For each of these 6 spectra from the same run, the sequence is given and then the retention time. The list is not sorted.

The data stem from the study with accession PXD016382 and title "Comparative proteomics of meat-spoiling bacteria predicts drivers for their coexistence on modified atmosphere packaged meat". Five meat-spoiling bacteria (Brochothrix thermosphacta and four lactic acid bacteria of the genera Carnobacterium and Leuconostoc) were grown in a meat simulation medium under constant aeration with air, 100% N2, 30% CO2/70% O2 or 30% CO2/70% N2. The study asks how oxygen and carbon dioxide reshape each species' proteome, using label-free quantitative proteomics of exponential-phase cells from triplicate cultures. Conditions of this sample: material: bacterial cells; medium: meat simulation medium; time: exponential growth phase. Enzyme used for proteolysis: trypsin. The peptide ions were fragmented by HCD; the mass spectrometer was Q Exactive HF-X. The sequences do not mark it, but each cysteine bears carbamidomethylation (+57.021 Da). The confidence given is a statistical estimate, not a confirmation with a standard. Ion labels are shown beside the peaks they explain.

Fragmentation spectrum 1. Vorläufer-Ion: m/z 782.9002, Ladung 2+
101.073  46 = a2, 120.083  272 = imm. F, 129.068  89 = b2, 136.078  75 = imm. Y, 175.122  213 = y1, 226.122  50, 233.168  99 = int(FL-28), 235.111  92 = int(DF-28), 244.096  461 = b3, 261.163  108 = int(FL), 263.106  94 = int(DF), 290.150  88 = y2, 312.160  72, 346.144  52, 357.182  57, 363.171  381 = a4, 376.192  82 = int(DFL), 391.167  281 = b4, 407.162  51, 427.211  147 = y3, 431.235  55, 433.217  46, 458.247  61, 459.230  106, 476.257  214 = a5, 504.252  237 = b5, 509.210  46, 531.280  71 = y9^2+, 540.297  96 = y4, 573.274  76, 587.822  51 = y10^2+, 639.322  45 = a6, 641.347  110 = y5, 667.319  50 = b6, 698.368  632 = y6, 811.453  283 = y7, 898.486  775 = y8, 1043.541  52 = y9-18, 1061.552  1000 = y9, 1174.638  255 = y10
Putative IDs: {"GADFLYSLGTLHDR": 0.99}
RT (min): 56.7

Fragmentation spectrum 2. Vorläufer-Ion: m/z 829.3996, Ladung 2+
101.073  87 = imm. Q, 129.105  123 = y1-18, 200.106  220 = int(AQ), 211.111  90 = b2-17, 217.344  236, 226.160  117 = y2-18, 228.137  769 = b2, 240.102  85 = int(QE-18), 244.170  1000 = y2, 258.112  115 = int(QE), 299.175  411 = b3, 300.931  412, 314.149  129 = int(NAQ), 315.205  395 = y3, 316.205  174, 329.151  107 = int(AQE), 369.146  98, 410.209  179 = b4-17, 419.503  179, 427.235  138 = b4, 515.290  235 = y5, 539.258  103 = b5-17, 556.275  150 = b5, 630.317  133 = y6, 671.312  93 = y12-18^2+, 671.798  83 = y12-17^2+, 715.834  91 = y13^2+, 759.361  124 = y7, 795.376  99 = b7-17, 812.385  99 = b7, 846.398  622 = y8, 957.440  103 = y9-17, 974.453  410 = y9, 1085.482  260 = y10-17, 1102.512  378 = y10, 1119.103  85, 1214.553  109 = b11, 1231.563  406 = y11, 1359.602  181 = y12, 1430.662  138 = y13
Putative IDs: {"LNAQEQQSEDAEAPK": 0.99}
RT (min): 26.9

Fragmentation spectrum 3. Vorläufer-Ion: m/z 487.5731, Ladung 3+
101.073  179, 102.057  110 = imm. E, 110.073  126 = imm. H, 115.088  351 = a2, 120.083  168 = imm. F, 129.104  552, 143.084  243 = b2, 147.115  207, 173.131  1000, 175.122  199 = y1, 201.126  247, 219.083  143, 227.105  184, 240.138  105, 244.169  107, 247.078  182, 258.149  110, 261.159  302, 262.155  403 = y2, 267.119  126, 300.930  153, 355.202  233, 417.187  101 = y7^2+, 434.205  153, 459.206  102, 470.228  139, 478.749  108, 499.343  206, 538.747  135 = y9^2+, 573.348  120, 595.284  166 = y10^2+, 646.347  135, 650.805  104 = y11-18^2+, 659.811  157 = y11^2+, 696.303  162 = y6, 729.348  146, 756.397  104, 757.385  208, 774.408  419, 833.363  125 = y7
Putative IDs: {"AAELDKHGDFDSR": 0.99}
RT (min): 27.4

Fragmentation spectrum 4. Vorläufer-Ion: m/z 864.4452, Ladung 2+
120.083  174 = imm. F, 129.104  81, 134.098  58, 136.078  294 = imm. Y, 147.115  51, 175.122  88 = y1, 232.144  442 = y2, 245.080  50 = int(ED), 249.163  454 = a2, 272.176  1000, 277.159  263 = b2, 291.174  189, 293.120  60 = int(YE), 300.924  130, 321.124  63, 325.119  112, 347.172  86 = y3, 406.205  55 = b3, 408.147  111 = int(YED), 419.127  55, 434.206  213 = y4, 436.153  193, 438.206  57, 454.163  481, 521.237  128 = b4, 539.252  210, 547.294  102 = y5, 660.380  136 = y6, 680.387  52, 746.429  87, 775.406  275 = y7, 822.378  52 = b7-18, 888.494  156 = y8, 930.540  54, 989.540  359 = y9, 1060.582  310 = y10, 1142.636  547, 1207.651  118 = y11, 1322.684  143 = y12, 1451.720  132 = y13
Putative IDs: {"LYEDFATIDLLSN(deam)GR": 0.99}
RT (min): 59.5

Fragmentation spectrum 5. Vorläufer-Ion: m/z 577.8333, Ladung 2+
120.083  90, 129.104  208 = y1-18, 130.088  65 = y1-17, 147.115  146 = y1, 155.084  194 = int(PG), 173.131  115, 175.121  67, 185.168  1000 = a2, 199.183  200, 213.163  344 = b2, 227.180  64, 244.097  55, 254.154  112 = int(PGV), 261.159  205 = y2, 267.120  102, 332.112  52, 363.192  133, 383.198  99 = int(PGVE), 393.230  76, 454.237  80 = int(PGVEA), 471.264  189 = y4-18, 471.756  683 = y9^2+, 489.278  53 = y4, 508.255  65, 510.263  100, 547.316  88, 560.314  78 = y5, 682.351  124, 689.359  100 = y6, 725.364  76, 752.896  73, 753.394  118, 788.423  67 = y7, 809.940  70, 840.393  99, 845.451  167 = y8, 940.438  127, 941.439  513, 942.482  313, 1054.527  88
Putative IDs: {"VLPGVEALN(deam)NK": 0.90}
RT (min): 44.7

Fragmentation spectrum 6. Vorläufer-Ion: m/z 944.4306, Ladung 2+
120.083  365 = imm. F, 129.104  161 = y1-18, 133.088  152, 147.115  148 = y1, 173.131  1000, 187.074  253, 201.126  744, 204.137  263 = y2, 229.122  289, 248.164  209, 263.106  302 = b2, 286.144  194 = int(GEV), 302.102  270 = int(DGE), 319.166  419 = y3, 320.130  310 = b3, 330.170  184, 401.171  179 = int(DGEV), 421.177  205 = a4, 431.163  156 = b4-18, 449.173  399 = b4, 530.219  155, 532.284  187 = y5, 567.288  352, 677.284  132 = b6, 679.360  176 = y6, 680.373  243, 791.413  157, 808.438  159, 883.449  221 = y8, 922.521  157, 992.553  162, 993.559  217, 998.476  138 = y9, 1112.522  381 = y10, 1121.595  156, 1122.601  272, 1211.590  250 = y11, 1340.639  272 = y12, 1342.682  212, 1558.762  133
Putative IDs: {"FDGEVEVNDGFFNVN(deam)GK": 0.90}
RT (min): 56.6